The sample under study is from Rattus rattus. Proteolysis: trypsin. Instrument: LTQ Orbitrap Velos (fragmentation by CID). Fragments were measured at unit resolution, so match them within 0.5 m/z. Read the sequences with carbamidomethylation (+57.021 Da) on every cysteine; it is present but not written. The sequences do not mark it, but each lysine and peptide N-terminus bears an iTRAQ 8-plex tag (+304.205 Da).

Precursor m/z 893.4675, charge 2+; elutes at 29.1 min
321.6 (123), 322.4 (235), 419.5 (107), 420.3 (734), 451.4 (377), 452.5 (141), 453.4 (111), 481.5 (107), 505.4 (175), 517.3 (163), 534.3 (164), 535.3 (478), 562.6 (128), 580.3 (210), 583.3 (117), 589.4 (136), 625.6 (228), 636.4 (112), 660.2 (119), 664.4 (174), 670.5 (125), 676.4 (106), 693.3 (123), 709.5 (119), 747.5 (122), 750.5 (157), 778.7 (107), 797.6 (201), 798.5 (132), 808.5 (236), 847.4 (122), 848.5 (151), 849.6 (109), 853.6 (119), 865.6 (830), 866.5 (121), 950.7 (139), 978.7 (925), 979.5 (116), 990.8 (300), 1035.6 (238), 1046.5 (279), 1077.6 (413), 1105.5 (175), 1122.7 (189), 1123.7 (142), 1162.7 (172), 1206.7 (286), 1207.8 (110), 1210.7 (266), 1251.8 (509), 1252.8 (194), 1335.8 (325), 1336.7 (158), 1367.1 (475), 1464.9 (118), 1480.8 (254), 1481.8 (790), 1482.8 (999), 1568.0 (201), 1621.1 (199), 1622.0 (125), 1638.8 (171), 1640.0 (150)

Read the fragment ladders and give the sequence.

Neutral mass 1784.920 Da (precursor m/z 893.4675, 2+).

Start at 19.018 (water plus a proton) and follow the y series from the C-terminus:
y1 451.4: +432.4 = K(+304.21)
y2 580.3: +128.9 = E
y3 709.5: +129.2 = E
y4 808.5: +99.0 = V
y6 1035.6: +227.1 = maybe A + R, or L/I + N, or Q + V; order not shown
y7 1122.7: +87.1 = S
y8 1251.8: +129.1 = E
y9 1367.1: +115.3 = D
Step from the final y ion to the whole peptide (MH+): 418.8 = D with the terminal +304.21

b series (read from the N-terminus; start 1.007, a proton):
b1 420.3: +419.3 = D with the terminal +304.21
b2 535.3: +115.0 = D
b3 664.4: +129.1 = E
b5 865.6: +201.2 = maybe N + S; order not shown
b6 978.7: +113.1 = L/I
b7 1077.6: +98.9 = V
b8 1206.7: +129.1 = E
b9 1335.8: +129.1 = E
The gap from the last b ion to the whole peptide (MH+, less water) is 432.1, which corresponds to K(+304.21)

Between the cleavages of b 865.6 and y 1035.6, by the precursor mass: 114.3 = N

The assignment is DDESNLVEEK, and calculation gives its mass as 1784.925 Da. Note that the steps do not separate L from I.

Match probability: 99%
Peaks accounted for:
y1: 451.4
y2: 580.3
y3: 709.5
y4: 808.5
y6: 1035.6
y7: 1122.7
y8: 1251.8
y9: 1367.1
b1: 420.3
b2: 535.3
b3: 664.4
b5: 865.6
b6: 978.7
b7: 1077.6
b8: 1206.7
b9: 1335.8
b2-H2O: 517.3
b5-H2O: 847.4
b5-NH3: 848.5
a3: 636.4
y1 isotope: 452.5
b5 isotope: 866.5
b6 isotope: 979.5
y7 isotope: 1123.7
b8 isotope: 1207.8
y8 isotope: 1252.8
b9 isotope: 1336.7